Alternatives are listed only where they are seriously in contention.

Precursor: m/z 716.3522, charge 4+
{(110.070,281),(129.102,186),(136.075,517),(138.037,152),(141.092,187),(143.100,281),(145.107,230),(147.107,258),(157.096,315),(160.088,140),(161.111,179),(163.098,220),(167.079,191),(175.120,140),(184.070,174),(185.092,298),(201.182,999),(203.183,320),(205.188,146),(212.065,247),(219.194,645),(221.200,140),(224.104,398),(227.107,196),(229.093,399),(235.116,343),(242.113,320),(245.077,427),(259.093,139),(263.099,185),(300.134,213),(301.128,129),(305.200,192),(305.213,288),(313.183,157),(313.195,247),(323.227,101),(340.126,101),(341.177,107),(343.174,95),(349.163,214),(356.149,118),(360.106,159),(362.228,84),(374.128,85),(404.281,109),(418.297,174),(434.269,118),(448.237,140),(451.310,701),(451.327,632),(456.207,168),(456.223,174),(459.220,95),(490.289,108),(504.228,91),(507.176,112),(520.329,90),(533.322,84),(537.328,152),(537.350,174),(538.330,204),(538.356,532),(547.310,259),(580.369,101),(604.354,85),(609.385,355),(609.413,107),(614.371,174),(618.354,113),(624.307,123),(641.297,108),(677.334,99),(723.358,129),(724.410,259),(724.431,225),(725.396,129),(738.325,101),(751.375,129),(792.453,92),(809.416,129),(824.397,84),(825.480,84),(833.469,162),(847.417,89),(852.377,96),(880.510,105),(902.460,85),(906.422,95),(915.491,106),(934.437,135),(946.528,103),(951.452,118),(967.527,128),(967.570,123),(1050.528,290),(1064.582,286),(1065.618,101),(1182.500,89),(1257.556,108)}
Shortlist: {"NNAGFPHNVVFDEDEIPSGVDASK(itraq8)": "99%"}
Mods: an iTRAQ 8-plex tag on K24 | Elemental formula: C118[13C]7H188N33[15N]O43 | Theoretical neutral mass: 2861.3775 Da | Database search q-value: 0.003 | Order taken from the database: G4-F5, P6-H7, F11-I16, G19-V20
Matched peaks: 451.310 y1 | 538.356 y2 | 229.093 b2 | 224.104 int PSG-18 | 609.385 y3 | 242.113 int PSG | 1050.528 b10 | 305.213 cleaved tag | 1064.582 y8 | 110.070 imm. H | 724.410 y4 | 212.065 b2-17 | 349.163 int PHN | 300.134 b3 | 305.200 y3^2 | 456.207 int PSGVD | 360.106 int DED | 967.527 y7 | 951.452 b9 | 507.176 int FDED | 880.510 y6 | 340.126 b4-17 | 738.325 b7 | 852.377 b8 | 504.228 b5 | 824.397 y13-18^2

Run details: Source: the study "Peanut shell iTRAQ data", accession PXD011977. The sample originates from Arachis hypogaea. Sample conditions: run type: fraction series; material: shell; extract: high-pH reversed-phase peptide fraction; itraq channels: mixed treatment conditions. Enzyme used for proteolysis: trypsin. Mass spectrometer used: TripleTOF 5600.